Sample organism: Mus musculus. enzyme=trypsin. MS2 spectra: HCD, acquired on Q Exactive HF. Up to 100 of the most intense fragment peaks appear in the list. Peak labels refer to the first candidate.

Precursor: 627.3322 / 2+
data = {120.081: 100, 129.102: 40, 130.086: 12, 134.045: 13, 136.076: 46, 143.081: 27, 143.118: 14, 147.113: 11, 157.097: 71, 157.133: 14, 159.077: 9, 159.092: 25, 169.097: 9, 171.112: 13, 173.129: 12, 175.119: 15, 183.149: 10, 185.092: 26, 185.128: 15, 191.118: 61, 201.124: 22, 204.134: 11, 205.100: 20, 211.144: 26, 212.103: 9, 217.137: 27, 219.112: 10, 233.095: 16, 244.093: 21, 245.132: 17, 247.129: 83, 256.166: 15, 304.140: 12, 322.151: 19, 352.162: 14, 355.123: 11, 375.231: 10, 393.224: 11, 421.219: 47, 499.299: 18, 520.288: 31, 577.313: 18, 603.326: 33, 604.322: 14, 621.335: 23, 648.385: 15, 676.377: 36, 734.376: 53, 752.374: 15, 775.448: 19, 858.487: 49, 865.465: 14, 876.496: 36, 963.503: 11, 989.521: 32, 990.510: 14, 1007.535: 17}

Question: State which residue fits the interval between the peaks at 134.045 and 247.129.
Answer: The gap equals 113.084 and corresponds to leucine or isoleucine (L/I), which has a residue mass of 113.084.

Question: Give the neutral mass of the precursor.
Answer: M = (m/z − 1.00728) × 2 = 1252.650 Da.

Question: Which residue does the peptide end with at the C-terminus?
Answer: Residue: aspartate (D).

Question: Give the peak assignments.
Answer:
mz,ion
134.045,y1 +D
247.129,y2 +L
143.081,b2 +AA
256.166,b3 +L
577.313,b6 +PSH
676.377,b7 +V
775.448,b8 +V
876.496,b9 +T
1007.535,b10 +M
858.487,b9-H2O
989.521,b10-H2O
648.385,a7
304.140,int(PSH-H2O)
322.151,int(PSH)
421.219,int(PSHV)
520.288,int(PSHVV)
621.335,int(PSHVVT)

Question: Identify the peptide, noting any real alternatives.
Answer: AALPSHVVTMLD
Estimated probability: 99%
Runners-up: none

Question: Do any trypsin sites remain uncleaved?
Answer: Zero.